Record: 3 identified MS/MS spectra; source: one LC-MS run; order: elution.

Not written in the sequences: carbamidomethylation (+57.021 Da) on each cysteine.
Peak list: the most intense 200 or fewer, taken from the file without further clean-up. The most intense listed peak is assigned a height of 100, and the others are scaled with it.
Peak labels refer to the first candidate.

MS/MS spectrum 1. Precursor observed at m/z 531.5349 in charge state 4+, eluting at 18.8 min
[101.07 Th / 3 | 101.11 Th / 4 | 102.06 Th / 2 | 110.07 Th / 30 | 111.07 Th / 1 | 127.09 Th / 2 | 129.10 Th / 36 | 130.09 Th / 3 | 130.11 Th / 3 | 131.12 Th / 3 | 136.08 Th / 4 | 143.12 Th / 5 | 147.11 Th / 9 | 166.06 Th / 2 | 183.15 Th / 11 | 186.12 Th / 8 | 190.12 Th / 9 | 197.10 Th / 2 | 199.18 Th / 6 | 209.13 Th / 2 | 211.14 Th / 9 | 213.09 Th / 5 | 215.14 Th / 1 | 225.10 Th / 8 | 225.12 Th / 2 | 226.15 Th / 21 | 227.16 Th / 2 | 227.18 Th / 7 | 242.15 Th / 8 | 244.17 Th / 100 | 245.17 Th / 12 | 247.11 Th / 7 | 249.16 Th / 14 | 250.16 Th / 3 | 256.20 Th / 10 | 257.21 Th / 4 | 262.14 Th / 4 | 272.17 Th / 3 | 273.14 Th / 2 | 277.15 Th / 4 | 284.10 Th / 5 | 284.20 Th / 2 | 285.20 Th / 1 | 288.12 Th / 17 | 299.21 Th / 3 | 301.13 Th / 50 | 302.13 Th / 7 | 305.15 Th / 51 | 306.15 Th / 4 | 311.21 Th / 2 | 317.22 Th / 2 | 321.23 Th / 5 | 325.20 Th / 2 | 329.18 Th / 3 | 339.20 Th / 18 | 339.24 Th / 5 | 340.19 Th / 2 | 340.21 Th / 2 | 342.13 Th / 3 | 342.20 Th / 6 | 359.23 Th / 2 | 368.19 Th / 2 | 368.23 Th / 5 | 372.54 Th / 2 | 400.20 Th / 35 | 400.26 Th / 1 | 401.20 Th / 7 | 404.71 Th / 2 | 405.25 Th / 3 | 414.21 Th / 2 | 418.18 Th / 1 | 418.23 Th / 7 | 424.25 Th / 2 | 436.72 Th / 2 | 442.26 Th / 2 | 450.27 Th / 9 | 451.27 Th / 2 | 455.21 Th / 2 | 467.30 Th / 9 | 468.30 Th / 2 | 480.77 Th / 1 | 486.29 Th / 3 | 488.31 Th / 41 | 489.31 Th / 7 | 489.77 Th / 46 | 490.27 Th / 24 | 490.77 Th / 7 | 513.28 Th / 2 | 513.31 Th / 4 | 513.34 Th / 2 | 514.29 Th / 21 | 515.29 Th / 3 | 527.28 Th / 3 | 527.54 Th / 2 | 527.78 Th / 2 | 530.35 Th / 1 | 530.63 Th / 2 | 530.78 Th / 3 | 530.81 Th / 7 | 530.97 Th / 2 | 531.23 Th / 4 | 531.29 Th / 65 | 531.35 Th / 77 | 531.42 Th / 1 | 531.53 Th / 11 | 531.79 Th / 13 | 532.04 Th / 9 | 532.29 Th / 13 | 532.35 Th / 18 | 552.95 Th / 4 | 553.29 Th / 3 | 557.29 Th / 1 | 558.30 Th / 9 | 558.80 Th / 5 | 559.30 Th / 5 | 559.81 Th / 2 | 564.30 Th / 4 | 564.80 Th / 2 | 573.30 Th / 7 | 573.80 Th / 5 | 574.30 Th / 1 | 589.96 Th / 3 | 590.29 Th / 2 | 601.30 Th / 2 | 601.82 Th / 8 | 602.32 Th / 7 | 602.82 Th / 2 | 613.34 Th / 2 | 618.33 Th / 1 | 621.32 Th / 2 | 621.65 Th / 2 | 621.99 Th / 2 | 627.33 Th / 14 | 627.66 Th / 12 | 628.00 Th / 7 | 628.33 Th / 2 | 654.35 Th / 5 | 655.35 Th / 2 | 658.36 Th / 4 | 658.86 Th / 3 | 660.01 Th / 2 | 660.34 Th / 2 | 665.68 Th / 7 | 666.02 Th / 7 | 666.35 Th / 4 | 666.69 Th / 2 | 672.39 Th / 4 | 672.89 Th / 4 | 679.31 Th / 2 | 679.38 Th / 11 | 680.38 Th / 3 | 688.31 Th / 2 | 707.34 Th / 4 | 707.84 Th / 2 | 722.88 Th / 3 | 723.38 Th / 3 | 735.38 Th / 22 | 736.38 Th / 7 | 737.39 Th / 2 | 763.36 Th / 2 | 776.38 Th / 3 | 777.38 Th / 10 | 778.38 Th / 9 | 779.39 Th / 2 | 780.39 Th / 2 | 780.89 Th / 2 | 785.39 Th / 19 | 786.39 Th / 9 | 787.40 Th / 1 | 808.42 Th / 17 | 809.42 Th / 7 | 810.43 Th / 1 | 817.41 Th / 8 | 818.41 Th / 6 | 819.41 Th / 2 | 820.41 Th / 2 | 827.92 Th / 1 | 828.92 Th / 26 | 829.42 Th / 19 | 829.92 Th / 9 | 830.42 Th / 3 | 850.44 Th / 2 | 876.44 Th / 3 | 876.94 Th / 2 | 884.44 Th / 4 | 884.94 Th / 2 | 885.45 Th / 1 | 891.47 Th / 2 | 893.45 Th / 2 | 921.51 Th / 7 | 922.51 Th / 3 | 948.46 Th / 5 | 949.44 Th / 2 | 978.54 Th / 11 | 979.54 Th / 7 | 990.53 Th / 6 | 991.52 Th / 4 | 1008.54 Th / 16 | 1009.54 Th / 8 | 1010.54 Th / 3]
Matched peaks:
147.11 y1
244.17 y2
557.29 y5
654.35 y6
978.54 y9
489.77 y9^2
558.30 y10^2
372.54 y10^3
601.82 y11^2
658.36 y12^2
722.88 y13^2
828.92 y15^2
552.95 y15^3
665.68 y18^3
226.15 b2
339.24 b3
467.30 b4
679.38 b6
340.19 b6^2
808.42 b7
404.71 b7^2
921.51 b8
1008.54 b9
573.30 b10^2
627.33 b17^3
129.10 y1-18
130.09 y1-17
480.77 y9-18^2
820.41 y15-17^2
884.44 y16-17^2
209.13 b2-17
321.23 b3-18
450.27 b4-17
990.53 b9-18
564.30 b10-18^2
101.11 a1
527.28 precursor-17^4
531.53 precursor^4
183.15 int. PL-28
197.10 int. SH-28
211.14 int. PL
213.09 int. PD
225.10 int. SH
242.15 int. LQ
325.20 int. PAR
339.20 int. PLQ
342.13 int. PDE
455.21 int. PDEL
679.31 int. PDELSH
101.07 imm. Q
102.06 imm. E
110.07 imm. H
111.07 imm. H M+1
130.11 y1-18 M+1
227.16 b2 M+1
245.17 y2 M+1
340.21 int. PLQ M+1
451.27 b4-17 M+1
468.30 b4 M+1
490.27 y9^2 M+1
490.77 y9^2 M+2
527.54 precursor-17^4 M+1
527.78 precursor-17^4 M+2
531.79 precursor^4 M+1
532.04 precursor^4 M+2
532.29 precursor^4 M+3
553.29 y15^3 M+1
558.80 y10^2 M+1
559.30 y10^2 M+2
559.81 y10^2 M+3
564.80 b10-18^2 M+1
573.80 b10^2 M+1
574.30 b10^2 M+2
602.32 y11^2 M+1
602.82 y11^2 M+2
627.66 b17^3 M+1
628.00 b17^3 M+2
628.33 b17^3 M+3
655.35 y6 M+1
658.86 y12^2 M+1
666.02 y18^3 M+1
666.35 y18^3 M+2
666.69 y18^3 M+3
680.38 b6 M+1
723.38 y13^2 M+1
809.42 b7 M+1
810.43 b7 M+2
829.42 y15^2 M+1
829.92 y15^2 M+2
830.42 y15^2 M+3
884.94 y16-17^2 M+1
885.45 y16-17^2 M+2
922.51 b8 M+1
979.54 y9 M+1
991.52 b9-18 M+1
1009.54 b9 M+1
1010.54 b9 M+2
Call: KPLQPDELSHPARPPSEPK
Match confidence: very high
Modifications: none | Calculated monoisotopic mass: 2122.1171 Da

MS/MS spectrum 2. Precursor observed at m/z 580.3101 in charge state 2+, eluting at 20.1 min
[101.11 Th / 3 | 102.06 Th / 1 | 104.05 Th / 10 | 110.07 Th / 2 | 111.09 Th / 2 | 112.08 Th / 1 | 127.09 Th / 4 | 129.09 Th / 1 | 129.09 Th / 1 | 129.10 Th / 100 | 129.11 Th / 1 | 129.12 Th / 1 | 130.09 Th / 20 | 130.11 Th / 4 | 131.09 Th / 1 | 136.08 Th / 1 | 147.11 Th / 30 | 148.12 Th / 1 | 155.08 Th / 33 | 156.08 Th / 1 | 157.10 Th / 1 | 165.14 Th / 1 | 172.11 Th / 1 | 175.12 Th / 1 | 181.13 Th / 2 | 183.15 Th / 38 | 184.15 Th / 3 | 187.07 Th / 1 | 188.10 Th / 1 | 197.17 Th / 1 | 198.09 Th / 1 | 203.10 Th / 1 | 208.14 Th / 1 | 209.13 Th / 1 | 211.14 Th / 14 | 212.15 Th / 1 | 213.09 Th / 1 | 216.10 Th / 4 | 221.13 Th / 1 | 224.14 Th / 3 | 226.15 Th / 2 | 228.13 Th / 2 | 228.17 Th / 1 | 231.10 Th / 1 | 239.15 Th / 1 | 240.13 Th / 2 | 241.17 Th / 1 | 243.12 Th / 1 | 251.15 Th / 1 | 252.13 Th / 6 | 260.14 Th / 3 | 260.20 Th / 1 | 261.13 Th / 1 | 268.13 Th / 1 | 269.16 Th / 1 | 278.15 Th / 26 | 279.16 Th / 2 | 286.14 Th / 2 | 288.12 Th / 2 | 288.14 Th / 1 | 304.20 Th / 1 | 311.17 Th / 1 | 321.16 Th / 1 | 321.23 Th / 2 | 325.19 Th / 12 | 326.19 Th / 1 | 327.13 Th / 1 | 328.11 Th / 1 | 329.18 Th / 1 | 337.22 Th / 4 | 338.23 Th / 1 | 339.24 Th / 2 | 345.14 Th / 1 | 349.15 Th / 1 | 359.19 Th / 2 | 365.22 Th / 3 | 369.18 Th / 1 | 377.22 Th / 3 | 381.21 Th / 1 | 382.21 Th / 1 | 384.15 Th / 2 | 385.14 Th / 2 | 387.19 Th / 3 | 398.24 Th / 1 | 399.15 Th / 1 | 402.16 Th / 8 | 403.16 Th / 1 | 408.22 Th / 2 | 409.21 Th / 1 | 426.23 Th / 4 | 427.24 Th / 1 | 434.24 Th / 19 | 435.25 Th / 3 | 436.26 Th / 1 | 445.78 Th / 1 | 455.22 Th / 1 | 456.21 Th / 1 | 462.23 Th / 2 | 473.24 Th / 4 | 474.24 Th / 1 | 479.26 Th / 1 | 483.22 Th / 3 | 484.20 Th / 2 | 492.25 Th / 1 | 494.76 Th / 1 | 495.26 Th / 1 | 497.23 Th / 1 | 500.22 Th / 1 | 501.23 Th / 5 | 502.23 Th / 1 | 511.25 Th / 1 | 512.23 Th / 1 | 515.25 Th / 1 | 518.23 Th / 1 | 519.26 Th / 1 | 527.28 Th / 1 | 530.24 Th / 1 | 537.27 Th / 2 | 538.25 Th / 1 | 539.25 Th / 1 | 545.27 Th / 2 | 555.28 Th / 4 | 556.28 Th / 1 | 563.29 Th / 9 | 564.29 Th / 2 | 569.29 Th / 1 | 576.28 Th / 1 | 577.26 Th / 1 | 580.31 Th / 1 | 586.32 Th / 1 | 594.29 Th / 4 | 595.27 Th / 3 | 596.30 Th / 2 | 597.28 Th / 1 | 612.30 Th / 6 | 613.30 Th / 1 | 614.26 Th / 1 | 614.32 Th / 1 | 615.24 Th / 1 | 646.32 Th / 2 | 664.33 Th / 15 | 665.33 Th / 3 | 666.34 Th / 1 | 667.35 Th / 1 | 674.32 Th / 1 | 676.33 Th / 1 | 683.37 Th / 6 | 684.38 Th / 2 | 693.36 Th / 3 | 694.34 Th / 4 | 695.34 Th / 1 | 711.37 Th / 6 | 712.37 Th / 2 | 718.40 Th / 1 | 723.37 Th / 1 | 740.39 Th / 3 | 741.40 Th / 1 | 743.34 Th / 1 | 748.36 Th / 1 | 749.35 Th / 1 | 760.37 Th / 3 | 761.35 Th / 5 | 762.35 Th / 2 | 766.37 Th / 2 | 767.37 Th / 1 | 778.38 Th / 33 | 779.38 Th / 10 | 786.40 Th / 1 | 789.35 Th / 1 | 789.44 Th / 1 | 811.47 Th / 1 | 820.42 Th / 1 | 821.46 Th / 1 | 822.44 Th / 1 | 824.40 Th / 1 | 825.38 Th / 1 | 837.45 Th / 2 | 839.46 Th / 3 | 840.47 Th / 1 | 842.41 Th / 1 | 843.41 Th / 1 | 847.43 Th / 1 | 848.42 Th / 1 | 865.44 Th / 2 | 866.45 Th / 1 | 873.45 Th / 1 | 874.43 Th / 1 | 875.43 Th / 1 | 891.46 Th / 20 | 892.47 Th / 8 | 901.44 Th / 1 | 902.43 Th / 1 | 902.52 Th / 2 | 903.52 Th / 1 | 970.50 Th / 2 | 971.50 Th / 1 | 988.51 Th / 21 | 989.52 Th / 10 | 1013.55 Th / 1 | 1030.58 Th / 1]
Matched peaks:
147.11 y1
278.15 y2
377.22 y3
434.24 y4
563.29 y5
664.33 y6
778.38 y7
891.46 y8
988.51 y9
494.76 y9^2
172.11 b1
269.16 b2
129.10 y1-18
130.09 y1-17
260.14 y2-18
261.13 y2-17
545.27 y5-18
646.32 y6-18
760.37 y7-18
761.35 y7-17
873.45 y8-18
874.43 y8-17
970.50 y9-18
251.15 b2-18
252.13 b2-17
365.22 b3-17
479.26 b4-17
766.37 b7-17
865.44 b8-17
241.17 a2
580.31 precursor^2
157.10 int. GV
183.15 int. PL-28
187.07 int. EG
188.10 int. NT-28
198.09 int. NT-18
203.10 int. TE-28
211.14 int. PL
213.09 int. TE-18
216.10 int. NT
228.13 int. LN
231.10 int. TE
268.13 int. EGV-18
286.14 int. EGV
288.12 int. TEG
288.14 int. GVM
311.17 int. LNT-18
325.19 int. PLN
327.13 int. NTE-18
329.18 int. LNT
345.14 int. NTE
387.19 int. TEGV
402.16 int. NTEG
426.23 int. PLNT
555.28 int. PLNTE
612.30 int. PLNTEG
101.11 imm. K
102.06 imm. E
104.05 imm. M
131.09 y1-17 M+1
148.12 y1 M+1
184.15 int. PL-28 M+1
212.15 int. PL M+1
279.16 y2 M+1
326.19 int. PLN M+1
403.16 int. NTEG M+1
427.24 int. PLNT M+1
435.25 y4 M+1
495.26 y9^2 M+1
556.28 int. PLNTE M+1
564.29 y5 M+1
613.30 int. PLNTEG M+1
665.33 y6 M+1
762.35 y7-17 M+1
767.37 b7-17 M+1
779.38 y7 M+1
866.45 b8-17 M+1
875.43 y8-17 M+1
892.47 y8 M+1
989.52 y9 M+1
Call: (+43.01)-KPLNTEGVMK
Match confidence: very high
Modifications: carbamylation on the N-terminus | Calculated monoisotopic mass: 1158.6067 Da

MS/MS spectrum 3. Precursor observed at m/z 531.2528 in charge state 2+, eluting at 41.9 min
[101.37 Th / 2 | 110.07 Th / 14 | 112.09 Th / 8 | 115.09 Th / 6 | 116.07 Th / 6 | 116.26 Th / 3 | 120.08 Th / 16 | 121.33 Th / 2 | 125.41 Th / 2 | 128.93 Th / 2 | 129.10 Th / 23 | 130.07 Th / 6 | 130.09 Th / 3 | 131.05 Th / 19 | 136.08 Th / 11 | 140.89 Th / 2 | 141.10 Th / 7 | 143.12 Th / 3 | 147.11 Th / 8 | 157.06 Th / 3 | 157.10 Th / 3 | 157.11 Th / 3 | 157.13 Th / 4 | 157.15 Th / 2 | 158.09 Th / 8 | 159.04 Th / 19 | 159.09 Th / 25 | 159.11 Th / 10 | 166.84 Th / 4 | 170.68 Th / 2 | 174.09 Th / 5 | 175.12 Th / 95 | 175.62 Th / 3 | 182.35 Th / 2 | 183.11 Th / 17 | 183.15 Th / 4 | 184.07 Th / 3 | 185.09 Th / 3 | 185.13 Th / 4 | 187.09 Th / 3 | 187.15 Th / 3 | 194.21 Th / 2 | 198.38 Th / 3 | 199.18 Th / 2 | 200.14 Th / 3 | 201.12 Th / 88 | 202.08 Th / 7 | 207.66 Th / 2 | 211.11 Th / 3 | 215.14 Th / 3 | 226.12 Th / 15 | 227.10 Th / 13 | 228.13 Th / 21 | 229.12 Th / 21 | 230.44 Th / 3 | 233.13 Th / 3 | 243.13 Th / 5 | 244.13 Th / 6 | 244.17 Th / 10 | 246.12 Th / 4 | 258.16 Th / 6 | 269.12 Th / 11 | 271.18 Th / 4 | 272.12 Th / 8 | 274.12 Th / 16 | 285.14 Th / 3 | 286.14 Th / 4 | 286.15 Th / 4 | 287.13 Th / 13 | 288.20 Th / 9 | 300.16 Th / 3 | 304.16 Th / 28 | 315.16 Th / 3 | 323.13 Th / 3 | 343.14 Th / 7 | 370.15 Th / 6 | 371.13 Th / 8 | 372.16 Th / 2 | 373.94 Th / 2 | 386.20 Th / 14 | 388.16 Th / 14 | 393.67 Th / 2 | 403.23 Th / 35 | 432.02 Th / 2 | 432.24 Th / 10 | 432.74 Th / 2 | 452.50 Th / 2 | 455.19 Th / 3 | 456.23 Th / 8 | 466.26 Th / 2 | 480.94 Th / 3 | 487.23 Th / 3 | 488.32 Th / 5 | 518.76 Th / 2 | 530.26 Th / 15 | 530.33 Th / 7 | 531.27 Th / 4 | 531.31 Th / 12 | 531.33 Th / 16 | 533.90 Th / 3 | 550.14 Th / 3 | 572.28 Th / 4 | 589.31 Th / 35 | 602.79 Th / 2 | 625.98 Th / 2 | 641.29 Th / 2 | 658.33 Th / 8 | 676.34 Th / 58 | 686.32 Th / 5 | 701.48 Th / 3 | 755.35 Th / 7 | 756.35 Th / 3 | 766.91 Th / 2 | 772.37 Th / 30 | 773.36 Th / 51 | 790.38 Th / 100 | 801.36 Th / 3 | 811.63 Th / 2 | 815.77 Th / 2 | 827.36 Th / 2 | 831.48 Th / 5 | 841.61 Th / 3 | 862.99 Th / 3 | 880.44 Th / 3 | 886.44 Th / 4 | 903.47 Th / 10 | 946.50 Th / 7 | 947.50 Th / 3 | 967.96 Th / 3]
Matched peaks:
175.12 y1
304.16 y2
403.23 y3
589.31 y4
676.34 y5
790.38 y6
903.47 y7
159.04 b1
272.12 b2
157.11 y1-18
158.09 y1-17
286.15 y2-18
287.13 y2-17
386.20 y3-17
572.28 y4-17
658.33 y5-18
772.37 y6-18
773.36 y6-17
886.44 y7-17
455.19 b4-18
131.05 a1
244.13 a2
174.09 int. NS-28
184.07 int. NS-18
200.14 int. IN-28
201.12 int. VE-28
202.08 int. NS
211.11 int. VE-18
228.13 int. IN
229.12 int. VE
246.12 int. SW-28
274.12 int. SW
315.16 int. INS
370.15 int. NSW-18
388.16 int. NSW
487.23 int. NSWV
112.09 imm. R-17
159.09 imm. W
Call: (+43.01)-DINSWVER
Match confidence: very high
Modifications: carbamylation on the N-terminus | Calculated monoisotopic mass: 1060.4938 Da

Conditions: Organism: Homo sapiens. Recorded for this sample: clinical group: histologically normal; time: adult; material: monocytes; extract: basic reversed-phase peptide fractionation; method: basic reversed-phase fractionation, LTQ Orbitrap Velos; fraction: 18. Proteolysis was carried out with trypsin. Frag. method: HCD.